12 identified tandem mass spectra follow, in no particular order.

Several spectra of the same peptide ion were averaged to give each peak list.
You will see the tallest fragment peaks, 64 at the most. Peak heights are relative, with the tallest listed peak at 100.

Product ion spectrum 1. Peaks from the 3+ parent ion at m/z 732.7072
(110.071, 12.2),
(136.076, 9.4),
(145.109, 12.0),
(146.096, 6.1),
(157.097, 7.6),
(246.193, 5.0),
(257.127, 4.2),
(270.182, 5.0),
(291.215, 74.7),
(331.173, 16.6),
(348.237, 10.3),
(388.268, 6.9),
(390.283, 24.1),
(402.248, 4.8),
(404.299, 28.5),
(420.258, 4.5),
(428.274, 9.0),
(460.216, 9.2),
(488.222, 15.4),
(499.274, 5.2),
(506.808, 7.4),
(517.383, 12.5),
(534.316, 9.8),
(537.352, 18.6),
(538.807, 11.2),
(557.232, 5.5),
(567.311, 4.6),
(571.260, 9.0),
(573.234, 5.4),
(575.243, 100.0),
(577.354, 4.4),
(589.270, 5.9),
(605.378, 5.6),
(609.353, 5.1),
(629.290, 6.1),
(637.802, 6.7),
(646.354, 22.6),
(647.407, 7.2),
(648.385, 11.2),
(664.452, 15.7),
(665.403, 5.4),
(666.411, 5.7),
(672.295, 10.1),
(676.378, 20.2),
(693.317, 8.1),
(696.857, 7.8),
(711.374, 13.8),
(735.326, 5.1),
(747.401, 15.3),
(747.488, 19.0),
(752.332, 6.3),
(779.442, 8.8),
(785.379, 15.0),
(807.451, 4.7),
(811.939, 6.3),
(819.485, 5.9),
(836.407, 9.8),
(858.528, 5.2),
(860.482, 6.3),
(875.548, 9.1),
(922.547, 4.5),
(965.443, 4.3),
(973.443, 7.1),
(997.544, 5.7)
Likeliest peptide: [iTRAQ4plex]-ADEDPIMGFHQM[Oxidation]FLLK[iTRAQ4plex] (confidence 99%)
Formula: C94[13C]6H154N22[15N]2O27S2; Explained intensity: 52%; Order not fixed by the main ion series: A1-D2, M7-G8
What each peak is: 291.215 y1, 404.299 y2, 517.383 y3, 664.452 y4, 538.807 y7^2, 331.173 b2, 460.216 b3, 575.243 b4, 672.295 b5, 785.379 b6, 973.443 b8, 629.290 b10^2, 693.317 b11^2, 747.488 y5-CH4SO, 875.548 y6-CH4SO, 506.808 y7-CH4SO^2, 557.232 b4-H2O, 711.374 parent-CH4SO^3, 110.071 imm. H, 145.109 cleaved tag

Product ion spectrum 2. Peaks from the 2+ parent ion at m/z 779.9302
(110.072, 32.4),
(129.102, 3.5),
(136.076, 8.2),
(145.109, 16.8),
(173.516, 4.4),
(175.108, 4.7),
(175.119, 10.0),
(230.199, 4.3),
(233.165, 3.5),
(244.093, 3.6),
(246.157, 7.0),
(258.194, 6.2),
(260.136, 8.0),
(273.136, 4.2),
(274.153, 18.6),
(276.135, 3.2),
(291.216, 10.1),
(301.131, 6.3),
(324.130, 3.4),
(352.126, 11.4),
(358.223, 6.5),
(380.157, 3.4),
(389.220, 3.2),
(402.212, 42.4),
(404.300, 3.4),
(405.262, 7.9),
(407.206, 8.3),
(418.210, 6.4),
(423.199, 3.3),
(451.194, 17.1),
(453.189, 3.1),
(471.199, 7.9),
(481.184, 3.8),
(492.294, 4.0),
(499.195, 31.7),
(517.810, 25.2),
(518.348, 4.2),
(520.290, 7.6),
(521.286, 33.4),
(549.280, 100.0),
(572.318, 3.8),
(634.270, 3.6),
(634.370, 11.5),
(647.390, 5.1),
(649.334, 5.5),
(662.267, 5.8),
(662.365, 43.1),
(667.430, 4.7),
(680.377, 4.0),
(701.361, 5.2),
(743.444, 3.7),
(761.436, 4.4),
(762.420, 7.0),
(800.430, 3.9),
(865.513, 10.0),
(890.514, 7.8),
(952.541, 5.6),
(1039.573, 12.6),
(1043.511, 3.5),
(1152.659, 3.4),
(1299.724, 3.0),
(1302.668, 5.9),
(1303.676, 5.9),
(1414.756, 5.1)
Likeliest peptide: [iTRAQ4plex]-DFISSPHMIVIR (confidence 99%)
Formula: C68[13C]3H115N18[15N]O18S; Explained intensity: 18%; Order not fixed by the main ion series: P6-I11
What each peak is: 175.119 y1, 865.513 y7, 952.541 y8, 1039.573 y9, 1152.659 y10, 1299.724 y11, 260.136 b1, 407.206 b2, 520.290 b3, 492.294 a3, 110.072 imm. H, 145.109 cleaved tag

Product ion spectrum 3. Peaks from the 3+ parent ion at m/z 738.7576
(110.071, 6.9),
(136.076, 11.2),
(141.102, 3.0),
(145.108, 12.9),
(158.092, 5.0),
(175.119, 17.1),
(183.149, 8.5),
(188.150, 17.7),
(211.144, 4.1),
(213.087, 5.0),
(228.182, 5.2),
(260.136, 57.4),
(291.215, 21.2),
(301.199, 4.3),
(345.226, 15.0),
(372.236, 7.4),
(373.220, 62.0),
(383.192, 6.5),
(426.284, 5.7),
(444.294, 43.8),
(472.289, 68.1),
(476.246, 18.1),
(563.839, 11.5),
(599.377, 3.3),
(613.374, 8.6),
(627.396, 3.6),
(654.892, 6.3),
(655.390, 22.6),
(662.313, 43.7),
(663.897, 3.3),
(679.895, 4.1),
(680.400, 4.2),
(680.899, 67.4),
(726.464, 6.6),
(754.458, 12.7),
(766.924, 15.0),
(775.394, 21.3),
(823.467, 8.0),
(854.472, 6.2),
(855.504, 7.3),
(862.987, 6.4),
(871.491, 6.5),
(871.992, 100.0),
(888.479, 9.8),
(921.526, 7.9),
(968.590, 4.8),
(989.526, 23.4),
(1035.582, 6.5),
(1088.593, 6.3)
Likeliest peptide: [iTRAQ4plex]-DLVPLGDK[iTRAQ4plex]VTILGETAER (confidence 99%)
Formula: C92[13C]6H168N24[15N]2O31; Explained intensity: 84%; Order not fixed by the main ion series: G6-D7, G13-E14, T15-E17
What each peak is: 175.119 y1, 476.246 y4, 662.313 y6, 775.394 y7, 888.479 y8, 989.526 y9, 1088.593 y10, 680.899 y11^2, 766.924 y13^2, 823.467 y14^2, 871.992 y15^2, 921.526 y16^2, 260.136 b1, 373.220 b2, 472.289 b3, 854.472 b7, 563.839 b8^2, 613.374 b9^2, 663.897 b10^2, 158.092 y1-NH3, 862.987 y15-H2O^2, 654.892 b10-H2O^2, 655.390 b10-NH3^2, 345.226 a2, 444.294 a3, 183.149 internal-PL-CO, 211.144 internal-PL, 383.192 internal-PLGD, 754.458 internal-PLGDK[iTRAQ4plex]V, 145.108 cleaved tag

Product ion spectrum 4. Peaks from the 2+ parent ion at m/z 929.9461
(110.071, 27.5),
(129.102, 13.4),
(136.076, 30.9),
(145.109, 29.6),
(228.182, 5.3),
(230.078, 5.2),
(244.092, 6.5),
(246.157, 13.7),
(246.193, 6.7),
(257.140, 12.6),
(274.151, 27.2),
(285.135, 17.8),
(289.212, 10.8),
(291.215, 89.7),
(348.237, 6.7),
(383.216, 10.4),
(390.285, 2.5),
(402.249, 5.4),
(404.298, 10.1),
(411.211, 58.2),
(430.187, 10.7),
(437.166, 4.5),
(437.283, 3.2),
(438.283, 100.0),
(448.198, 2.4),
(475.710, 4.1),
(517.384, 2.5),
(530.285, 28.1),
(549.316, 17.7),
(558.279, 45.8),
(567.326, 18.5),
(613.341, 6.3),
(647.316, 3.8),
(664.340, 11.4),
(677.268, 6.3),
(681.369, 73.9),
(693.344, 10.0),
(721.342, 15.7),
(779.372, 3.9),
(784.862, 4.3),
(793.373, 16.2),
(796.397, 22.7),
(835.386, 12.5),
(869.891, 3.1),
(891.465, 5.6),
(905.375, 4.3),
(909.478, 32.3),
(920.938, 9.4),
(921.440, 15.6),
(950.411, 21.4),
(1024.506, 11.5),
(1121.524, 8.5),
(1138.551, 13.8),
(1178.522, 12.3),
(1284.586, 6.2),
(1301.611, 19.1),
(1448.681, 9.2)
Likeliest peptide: [iTRAQ4plex]-EHFYNDLDNEFK[iTRAQ4plex] (confidence 99%)
Formula: C79[13C]6H119N19[15N]2O26; Explained intensity: 89%; Order not fixed by the main ion series: none
What each peak is: 291.215 y1, 438.283 y2, 567.326 y3, 681.369 y4, 796.397 y5, 909.478 y6, 1024.506 y7, 1138.551 y8, 1301.611 y9, 1448.681 y10, 793.373 y11^2, 274.151 b1, 411.211 b2, 558.279 b3, 721.342 b4, 835.386 b5, 950.411 b6, 475.710 b6^2, 1178.522 b8, 549.316 y3-H2O, 664.340 y4-NH3, 779.372 y5-NH3, 891.465 y6-H2O, 1121.524 y8-NH3, 1284.586 y9-NH3, 246.157 a1, 383.216 a2, 530.285 a3, 693.344 a4, 920.938 parent-H2O^2, 921.440 parent-NH3^2, 230.078 internal-ND, 244.092 internal-NE, 257.140 internal-HF-CO, 285.135 internal-HF, 448.198 internal-HFY, 110.071 imm. H, 136.076 imm. Y, 145.109 cleaved tag

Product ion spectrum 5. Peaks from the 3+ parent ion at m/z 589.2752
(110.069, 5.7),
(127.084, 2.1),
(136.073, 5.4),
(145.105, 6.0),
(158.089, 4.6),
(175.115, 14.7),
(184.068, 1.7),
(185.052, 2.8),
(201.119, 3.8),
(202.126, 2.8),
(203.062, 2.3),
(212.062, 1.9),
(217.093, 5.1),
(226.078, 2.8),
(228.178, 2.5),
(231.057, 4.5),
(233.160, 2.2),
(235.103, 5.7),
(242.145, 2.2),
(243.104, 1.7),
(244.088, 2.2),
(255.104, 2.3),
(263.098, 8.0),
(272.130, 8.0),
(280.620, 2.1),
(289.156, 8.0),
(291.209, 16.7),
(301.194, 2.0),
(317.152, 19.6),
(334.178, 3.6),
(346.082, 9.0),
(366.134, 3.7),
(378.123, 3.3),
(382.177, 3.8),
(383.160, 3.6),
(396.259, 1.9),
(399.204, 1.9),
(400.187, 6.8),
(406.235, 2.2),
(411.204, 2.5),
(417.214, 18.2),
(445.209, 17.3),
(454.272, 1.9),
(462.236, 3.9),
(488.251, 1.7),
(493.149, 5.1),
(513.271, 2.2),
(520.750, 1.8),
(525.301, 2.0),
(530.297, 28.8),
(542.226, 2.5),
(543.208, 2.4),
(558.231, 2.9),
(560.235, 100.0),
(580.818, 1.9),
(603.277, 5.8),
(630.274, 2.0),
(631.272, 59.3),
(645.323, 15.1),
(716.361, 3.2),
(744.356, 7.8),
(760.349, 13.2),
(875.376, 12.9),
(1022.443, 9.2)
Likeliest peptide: [iTRAQ4plex]-GDQDAIFDDDIQNR (confidence 99%)
Formula: C70[13C]3H112N21[15N]O29; Explained intensity: 81%; Order not fixed by the main ion series: none
What each peak is: 175.115 y1, 289.156 y2, 417.214 y3, 530.297 y4, 645.323 y5, 760.349 y6, 875.376 y7, 1022.443 y8, 202.126 b1, 317.152 b2, 445.209 b3, 560.235 b4, 631.272 b5, 744.356 b6, 158.089 y1-NH3, 272.130 y2-NH3, 399.204 y3-H2O, 400.187 y3-NH3, 513.271 y4-NH3, 542.226 b4-H2O, 543.208 b4-NH3, 603.277 a5, 716.361 a6, 203.062 internal-DD-CO, 231.057 internal-DD, 235.103 internal-FD-CO, 242.145 internal-IQ, 243.104 internal-QN, 244.088 internal-DQ, 263.098 internal-FD, 346.082 internal-DDD, 378.123 internal-FDD, 493.149 internal-FDDD, 145.105 cleaved tag

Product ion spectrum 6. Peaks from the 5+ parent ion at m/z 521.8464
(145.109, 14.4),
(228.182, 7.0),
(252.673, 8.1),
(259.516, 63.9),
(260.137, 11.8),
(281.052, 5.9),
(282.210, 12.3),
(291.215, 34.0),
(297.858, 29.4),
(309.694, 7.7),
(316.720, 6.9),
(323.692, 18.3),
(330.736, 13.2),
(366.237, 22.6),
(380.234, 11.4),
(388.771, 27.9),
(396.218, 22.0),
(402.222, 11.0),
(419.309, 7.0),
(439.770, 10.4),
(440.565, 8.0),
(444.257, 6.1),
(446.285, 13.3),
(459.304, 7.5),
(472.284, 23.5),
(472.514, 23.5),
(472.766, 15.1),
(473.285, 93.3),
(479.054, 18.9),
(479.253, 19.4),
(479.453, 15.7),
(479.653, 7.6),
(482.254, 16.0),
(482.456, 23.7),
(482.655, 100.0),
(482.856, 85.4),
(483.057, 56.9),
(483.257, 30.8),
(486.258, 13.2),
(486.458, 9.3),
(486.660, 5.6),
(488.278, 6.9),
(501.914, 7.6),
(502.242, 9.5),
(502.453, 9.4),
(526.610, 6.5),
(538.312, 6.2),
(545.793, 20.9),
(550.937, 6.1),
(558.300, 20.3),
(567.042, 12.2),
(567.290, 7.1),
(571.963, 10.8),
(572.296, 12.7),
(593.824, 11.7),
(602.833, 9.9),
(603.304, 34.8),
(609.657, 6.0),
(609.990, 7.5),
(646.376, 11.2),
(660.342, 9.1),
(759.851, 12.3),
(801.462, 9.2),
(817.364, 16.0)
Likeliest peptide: [iTRAQ4plex]-DK[iTRAQ4plex]NLFS[Phospho]DDES[Phospho]DDGRK[iTRAQ4plex]K[iTRAQ4plex] (confidence 99%)
Formula: C92[13C]12H171N27[15N]4O42P2; Explained intensity: 28%; Order not fixed by the main ion series: K2-N3, F5-D11, G13-R14
What each peak is: 291.215 y1, 282.210 y2^2, 388.771 y4^2, 259.516 y4^3, 446.285 y5^2, 297.858 y5^3, 260.137 b1, 646.376 b3, 323.692 b3^2, 380.234 b4^2, 538.312 y7-H3PO4^2, 602.833 y8-H3PO4^2, 660.342 y9-H3PO4^2, 488.278 b6-H3PO4^2, 545.793 b7-H3PO4^2, 603.304 b8-H3PO4^2, 145.109 cleaved tag

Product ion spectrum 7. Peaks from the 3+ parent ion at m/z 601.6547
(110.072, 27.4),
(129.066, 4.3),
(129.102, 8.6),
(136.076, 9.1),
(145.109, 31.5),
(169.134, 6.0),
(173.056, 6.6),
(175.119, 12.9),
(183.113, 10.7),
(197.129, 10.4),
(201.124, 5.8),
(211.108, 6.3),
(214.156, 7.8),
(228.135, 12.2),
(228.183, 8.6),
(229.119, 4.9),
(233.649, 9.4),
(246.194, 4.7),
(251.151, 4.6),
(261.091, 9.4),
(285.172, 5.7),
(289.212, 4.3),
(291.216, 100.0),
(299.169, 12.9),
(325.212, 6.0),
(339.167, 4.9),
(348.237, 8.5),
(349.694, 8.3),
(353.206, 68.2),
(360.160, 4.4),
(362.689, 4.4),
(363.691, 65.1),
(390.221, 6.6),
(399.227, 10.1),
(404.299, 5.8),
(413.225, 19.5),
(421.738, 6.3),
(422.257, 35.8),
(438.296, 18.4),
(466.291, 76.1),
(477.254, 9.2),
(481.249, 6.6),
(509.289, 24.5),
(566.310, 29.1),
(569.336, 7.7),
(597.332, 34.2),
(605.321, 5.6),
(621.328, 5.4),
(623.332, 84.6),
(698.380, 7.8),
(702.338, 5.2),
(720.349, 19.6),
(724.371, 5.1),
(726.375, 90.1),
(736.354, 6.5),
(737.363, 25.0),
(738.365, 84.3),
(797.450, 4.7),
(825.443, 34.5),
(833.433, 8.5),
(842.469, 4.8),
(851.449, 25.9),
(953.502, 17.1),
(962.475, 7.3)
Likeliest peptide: [iTRAQ4plex]-AHIMEVQINGGSMK[iTRAQ4plex] (confidence 99%)
Formula: C71[13C]6H131N21[15N]2O22S2; Explained intensity: 74%; Order not fixed by the main ion series: A1-H2, I8-N9
What each peak is: 291.216 y1, 422.257 y2, 509.289 y3, 566.310 y4, 623.332 y5, 353.206 b2, 466.291 b3, 233.649 b3^2, 597.332 b4, 299.169 b4^2, 726.375 b5, 363.691 b5^2, 825.443 b6, 413.225 b6^2, 953.502 b7, 477.254 b7^2, 605.321 y5-H2O, 720.349 y6-NH3, 833.433 y7-NH3, 481.249 y8-NH3^2, 325.212 a2, 438.296 a3, 569.336 a4, 698.380 a5, 797.450 a6, 201.124 internal-EV-CO, 211.108 internal-EV-H2O, 228.135 internal-VQ, 229.119 internal-EV, 251.151 internal-HI, 261.091 internal-ME, 360.160 internal-MEV, 110.072 imm. H, 145.109 cleaved tag

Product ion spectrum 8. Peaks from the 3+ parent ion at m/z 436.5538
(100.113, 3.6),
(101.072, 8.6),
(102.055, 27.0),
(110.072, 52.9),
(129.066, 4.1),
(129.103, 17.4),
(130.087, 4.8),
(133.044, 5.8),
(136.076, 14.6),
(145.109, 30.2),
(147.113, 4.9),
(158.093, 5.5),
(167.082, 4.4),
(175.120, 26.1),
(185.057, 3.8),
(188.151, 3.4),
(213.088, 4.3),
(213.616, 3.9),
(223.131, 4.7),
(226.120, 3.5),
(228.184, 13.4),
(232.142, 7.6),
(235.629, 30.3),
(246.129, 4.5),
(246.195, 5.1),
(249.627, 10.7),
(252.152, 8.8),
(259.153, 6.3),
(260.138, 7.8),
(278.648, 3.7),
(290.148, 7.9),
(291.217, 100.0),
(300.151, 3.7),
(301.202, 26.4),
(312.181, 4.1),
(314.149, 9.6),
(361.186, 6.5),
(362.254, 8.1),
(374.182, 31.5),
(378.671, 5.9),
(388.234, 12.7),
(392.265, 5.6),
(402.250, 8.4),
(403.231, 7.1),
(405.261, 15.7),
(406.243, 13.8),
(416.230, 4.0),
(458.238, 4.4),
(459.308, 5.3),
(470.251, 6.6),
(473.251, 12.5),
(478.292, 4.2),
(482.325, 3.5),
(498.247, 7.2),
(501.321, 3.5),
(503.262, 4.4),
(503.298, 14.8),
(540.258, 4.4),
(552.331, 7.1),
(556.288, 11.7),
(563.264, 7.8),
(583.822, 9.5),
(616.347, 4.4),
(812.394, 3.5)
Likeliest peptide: [iTRAQ4plex]-DTHEEFNK[iTRAQ4plex] (confidence 99%)
Formula: C51[13C]6H86N14[15N]2O19; Explained intensity: 43%; Order not fixed by the main ion series: none
What each peak is: 291.217 y1, 405.261 y2, 552.331 y3, 260.138 b1, 361.186 b2, 498.247 b3, 249.627 b3^2, 314.149 b4^2, 378.671 b5^2, 388.234 y2-NH3, 232.142 a1, 470.251 a3, 102.055 imm. E, 110.072 imm. H, 145.109 cleaved tag

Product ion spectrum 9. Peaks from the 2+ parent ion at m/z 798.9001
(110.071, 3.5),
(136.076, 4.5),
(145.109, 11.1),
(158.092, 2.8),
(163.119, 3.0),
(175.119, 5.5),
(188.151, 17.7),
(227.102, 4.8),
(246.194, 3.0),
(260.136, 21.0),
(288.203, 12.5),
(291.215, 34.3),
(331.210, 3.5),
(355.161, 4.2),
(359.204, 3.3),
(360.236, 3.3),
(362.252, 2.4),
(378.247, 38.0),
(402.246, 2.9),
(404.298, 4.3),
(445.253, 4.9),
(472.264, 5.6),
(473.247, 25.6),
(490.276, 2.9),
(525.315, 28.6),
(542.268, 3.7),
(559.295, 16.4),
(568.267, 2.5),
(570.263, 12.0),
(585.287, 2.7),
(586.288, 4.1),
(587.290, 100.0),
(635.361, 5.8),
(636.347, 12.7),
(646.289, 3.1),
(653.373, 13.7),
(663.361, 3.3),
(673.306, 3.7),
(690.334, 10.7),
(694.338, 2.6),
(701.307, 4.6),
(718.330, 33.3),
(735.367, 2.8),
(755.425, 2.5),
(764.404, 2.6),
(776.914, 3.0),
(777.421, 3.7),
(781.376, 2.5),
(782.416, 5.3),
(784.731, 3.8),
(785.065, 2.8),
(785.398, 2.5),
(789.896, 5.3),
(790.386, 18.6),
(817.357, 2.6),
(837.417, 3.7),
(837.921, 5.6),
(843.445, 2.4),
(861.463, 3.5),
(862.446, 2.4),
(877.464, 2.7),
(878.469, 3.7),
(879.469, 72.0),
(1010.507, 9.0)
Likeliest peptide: [iTRAQ4plex]-DVNNMPEQFSK[iTRAQ4plex] (confidence 99%)
Formula: C63[13C]6H109N17[15N]2O22S; Explained intensity: 78%; Order not fixed by the main ion series: none
What each peak is: 291.215 y1, 378.247 y2, 525.315 y3, 653.373 y4, 782.416 y5, 879.469 y6, 1010.507 y7, 260.136 b1, 359.204 b2, 473.247 b3, 587.290 b4, 718.330 b5, 360.236 y2-H2O, 635.361 y4-H2O, 636.347 y4-NH3, 764.404 y5-H2O, 861.463 y6-H2O, 862.446 y6-NH3, 570.263 b4-NH3, 701.307 b5-NH3, 331.210 a2, 445.253 a3, 559.295 a4, 690.334 a5, 789.896 parent-H2O^2, 790.386 parent-NH3^2, 227.102 internal-PE, 355.161 internal-PEQ, 145.109 cleaved tag

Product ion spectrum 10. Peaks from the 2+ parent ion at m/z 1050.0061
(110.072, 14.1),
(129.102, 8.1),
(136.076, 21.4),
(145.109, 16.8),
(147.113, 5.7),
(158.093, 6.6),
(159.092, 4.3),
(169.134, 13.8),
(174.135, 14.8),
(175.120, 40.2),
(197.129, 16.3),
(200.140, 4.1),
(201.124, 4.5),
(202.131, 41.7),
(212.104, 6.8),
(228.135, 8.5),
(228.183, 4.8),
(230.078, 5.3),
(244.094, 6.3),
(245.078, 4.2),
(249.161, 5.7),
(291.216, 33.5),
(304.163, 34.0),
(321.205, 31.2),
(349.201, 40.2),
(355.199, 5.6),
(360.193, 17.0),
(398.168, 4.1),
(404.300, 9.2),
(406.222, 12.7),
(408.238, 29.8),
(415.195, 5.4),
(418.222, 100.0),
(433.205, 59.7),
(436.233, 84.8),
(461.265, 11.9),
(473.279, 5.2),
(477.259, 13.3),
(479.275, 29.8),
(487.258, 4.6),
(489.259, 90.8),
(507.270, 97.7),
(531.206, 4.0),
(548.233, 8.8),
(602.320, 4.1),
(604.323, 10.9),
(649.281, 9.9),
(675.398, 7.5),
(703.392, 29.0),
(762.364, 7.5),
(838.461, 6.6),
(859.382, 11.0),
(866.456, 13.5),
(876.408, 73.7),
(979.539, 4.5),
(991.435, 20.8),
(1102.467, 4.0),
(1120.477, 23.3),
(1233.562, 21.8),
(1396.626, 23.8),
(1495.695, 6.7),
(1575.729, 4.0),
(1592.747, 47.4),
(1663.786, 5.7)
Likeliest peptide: [iTRAQ4plex]-GFSAPVYIEDNLTDEER (confidence 99%)
Formula: C89[13C]3H139N22[15N]O33; Explained intensity: 89%; Order not fixed by the main ion series: none
What each peak is: 175.120 y1, 304.163 y2, 433.205 y3, 548.233 y4, 649.281 y5, 762.364 y6, 876.408 y7, 991.435 y8, 1120.477 y9, 1233.562 y10, 1396.626 y11, 1495.695 y12, 1592.747 y13, 1663.786 y14, 202.131 b1, 349.201 b2, 436.233 b3, 507.270 b4, 604.323 b5, 703.392 b6, 866.456 b7, 979.539 b8, 158.093 y1-NH3, 415.195 y3-H2O, 531.206 y4-NH3, 859.382 y7-NH3, 1102.467 y9-H2O, 1575.729 y13-NH3, 418.222 b3-H2O, 489.259 b4-H2O, 174.135 a1, 321.205 a2, 408.238 a3, 479.275 a4, 675.398 a6, 838.461 a7, 169.134 internal-PV-CO, 197.129 internal-PV, 200.140 internal-NL-CO, 228.135 internal-NL, 230.078 internal-DN, 245.078 internal-ED, 355.199 internal-SAPV, 360.193 internal-PVY, 473.279 internal-PVYI, 602.320 internal-PVYIE, 136.076 imm. Y, 145.109 cleaved tag

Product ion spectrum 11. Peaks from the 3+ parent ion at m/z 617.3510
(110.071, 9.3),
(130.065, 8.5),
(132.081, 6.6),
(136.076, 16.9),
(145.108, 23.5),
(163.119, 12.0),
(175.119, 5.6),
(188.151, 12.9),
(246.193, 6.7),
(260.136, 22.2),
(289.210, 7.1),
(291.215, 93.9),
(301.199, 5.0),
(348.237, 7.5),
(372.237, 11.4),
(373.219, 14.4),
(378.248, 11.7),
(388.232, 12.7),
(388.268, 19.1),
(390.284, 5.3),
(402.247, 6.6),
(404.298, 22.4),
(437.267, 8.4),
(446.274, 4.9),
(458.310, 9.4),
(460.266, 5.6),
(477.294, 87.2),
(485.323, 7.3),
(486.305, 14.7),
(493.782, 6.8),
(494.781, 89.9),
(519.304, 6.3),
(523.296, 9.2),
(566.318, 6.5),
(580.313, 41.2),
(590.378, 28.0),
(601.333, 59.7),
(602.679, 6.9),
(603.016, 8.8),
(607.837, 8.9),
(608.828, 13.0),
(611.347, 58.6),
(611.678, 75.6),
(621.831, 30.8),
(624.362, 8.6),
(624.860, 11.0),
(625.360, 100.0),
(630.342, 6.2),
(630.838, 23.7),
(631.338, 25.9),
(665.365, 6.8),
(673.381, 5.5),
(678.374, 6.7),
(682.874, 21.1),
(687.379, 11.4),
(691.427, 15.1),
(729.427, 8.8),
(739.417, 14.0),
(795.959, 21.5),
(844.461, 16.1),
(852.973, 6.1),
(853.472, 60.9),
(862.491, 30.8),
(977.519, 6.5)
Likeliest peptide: [iTRAQ4plex]-DLIDK[iTRAQ4plex]DGNTLWK[iTRAQ4plex] (confidence 99%)
Formula: C75[13C]9H136N19[15N]3O24; Explained intensity: 72%; Order not fixed by the main ion series: none
What each peak is: 291.215 y1, 477.294 y2, 590.378 y3, 691.427 y4, 862.491 y6, 977.519 y7, 625.360 y8^2, 682.874 y9^2, 739.417 y10^2, 795.959 y11^2, 260.136 b1, 373.219 b2, 486.305 b3, 601.333 b4, 437.267 b5^2, 494.781 b6^2, 523.296 b7^2, 580.313 b8^2, 630.838 b9^2, 687.379 b10^2, 460.266 y2-NH3, 621.831 b9-H2O^2, 678.374 b10-H2O^2, 458.310 a3, 611.347 parent-H2O^3, 611.678 parent-NH3^3, 388.232 internal-DK[iTRAQ4plex], 145.108 cleaved tag, 631.338 b9^2 iso1

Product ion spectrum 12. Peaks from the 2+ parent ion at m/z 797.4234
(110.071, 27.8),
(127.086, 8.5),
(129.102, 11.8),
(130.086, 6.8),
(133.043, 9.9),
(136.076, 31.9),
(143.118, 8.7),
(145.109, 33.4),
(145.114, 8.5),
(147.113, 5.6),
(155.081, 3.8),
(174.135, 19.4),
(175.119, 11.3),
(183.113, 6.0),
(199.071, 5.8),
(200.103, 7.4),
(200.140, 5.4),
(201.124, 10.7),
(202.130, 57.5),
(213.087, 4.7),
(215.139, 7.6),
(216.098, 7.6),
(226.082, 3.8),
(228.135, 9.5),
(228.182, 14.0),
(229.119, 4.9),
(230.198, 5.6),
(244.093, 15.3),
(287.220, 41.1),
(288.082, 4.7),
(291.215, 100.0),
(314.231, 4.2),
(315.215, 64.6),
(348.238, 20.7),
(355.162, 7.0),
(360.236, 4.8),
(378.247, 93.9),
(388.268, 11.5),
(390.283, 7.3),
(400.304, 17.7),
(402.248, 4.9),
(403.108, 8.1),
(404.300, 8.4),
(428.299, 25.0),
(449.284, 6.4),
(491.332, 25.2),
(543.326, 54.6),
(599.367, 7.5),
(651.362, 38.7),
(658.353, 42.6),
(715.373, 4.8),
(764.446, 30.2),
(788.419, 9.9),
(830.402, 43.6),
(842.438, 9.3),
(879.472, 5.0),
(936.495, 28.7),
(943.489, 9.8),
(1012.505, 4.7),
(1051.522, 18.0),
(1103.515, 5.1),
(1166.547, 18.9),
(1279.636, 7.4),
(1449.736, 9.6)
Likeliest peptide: [iTRAQ4plex]-GIIDDGDIC[Carbamidomethyl]ISK[iTRAQ4plex] (confidence 99%)
Formula: C62[13C]6H116N16[15N]2O23S; Explained intensity: 73%; Order not fixed by the main ion series: none
What each peak is: 291.215 y1, 378.247 y2, 491.332 y3, 651.362 y4, 764.446 y5, 879.472 y6, 936.495 y7, 1051.522 y8, 1166.547 y9, 1279.636 y10, 202.130 b1, 315.215 b2, 428.299 b3, 543.326 b4, 658.353 b5, 715.373 b6, 830.402 b7, 943.489 b8, 1103.515 b9, 360.236 y2-H2O, 174.135 a1, 287.220 a2, 400.304 a3, 788.419 parent-H2O^2, 183.113 internal-IS-H2O, 201.124 internal-IS, 229.119 internal-ID, 288.082 internal-DDG, 403.108 internal-DDGD, 133.043 imm. C(cam), 145.109 cleaved tag

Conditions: Material from Plasmodium falciparum was analysed. Tandem mass spectra were obtained by HCD.